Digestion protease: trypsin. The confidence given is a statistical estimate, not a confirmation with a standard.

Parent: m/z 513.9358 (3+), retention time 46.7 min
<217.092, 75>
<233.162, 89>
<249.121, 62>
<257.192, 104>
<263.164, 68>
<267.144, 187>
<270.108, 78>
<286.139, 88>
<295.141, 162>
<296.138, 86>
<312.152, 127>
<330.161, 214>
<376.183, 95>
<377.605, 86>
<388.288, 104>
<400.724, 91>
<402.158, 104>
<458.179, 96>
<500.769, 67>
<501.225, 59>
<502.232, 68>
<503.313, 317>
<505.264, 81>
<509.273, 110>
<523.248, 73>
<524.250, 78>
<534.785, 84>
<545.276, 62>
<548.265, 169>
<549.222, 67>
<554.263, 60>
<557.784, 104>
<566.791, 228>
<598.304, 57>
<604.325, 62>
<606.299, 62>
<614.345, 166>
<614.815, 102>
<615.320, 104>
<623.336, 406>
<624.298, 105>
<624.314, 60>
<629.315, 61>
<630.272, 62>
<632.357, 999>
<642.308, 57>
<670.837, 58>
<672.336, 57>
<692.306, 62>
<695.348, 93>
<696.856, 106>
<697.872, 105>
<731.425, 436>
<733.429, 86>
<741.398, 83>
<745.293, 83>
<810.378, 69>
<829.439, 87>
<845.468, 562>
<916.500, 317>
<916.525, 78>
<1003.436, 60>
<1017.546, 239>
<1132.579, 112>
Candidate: not identified
Measured neutral mass: 1538.786 Da